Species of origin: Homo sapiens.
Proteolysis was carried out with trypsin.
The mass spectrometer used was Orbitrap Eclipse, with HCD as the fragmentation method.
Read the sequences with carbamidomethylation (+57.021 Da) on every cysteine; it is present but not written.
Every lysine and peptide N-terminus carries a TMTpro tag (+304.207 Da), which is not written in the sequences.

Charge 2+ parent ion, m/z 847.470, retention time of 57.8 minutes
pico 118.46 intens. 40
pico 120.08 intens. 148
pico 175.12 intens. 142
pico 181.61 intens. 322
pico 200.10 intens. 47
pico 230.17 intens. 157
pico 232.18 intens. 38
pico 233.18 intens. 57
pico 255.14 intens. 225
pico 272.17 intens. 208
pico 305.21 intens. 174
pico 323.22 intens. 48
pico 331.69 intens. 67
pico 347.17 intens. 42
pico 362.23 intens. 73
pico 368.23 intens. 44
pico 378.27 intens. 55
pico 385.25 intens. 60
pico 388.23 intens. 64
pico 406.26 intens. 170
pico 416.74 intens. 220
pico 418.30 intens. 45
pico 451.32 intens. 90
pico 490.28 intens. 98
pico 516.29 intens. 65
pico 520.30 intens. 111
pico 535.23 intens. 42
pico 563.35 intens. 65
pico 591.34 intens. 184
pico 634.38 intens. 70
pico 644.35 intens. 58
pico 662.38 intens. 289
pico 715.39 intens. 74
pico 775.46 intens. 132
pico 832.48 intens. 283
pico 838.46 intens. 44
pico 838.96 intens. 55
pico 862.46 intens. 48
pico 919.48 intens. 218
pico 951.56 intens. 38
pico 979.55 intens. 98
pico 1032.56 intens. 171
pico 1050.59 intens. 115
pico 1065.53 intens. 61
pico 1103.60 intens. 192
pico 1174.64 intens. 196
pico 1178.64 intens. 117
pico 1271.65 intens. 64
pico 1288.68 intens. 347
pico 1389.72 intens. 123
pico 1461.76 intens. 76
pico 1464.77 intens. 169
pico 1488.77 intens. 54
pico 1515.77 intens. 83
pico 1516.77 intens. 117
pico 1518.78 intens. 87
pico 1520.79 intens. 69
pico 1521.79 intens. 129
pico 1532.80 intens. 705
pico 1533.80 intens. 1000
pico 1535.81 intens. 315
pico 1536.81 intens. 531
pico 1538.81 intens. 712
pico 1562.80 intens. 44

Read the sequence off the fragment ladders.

Precursor m/z = 847.470, charge = 2+, neutral mass = 1692.925 Da.

y-ion series, C-terminus onward, starting at 19.018 (water plus a proton):
y1 175.12: +156.10 = R
y2 272.17: +97.05 = P
y3 385.25: +113.08 = L/I
y4 516.29: +131.04 = M
y5 644.35: +128.06 = Q
y6 715.39: +71.04 = A
y7 862.46: +147.07 = F
y8 919.48: +57.02 = G
y9 1032.56: +113.08 = L/I
y10 1103.60: +71.04 = A
y11 1174.64: +71.04 = A
y12 1288.68: +114.04 = N
From: last y ion; to: whole peptide (MH+); difference: 405.25 = T with the terminal +304.21

We read the b series from the N-terminus, starting from a proton (1.007):
b1 406.26: +405.25 = T with the terminal +304.21
b2 520.30: +114.04 = N
b3 591.34: +71.04 = A
b4 662.38: +71.04 = A
b5 775.46: +113.08 = L/I
b6 832.48: +57.02 = G
b7 979.55: +147.07 = F
b8 1050.59: +71.04 = A
b9 1178.64: +128.05 = Q

The spectrum matches TNAALGFAQMLPR, whose calculated mass is 1692.931 Da. The masses do not tell L from I, so that choice is not read from the ladders.

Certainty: 99%
Annotation: {"y12": 1288.68, "b4": 662.38, "b6": 832.48, "y2-17": 255.14, "y8": 919.48, "y2": 272.17, "y11": 1174.64, "y10": 1103.60, "b3": 591.34, "cleaved tag": 305.21, "y9": 1032.56, "b1": 406.26, "immonium F": 120.08, "y1": 175.12, "b5": 775.46, "b9": 1178.64, "b8": 1050.59, "b2": 520.30, "b7": 979.55, "y6": 715.39, "a4": 634.38, "a3": 563.35, "y4": 516.29, "y12-17": 1271.65, "y3": 385.25, "y5": 644.35, "a1": 378.27, "precursor-17(2+)": 838.96, "y7": 862.46, "precursor-18(2+)": 838.46, "y3-17": 368.23, "internal FAQ": 347.17, "a7": 951.56}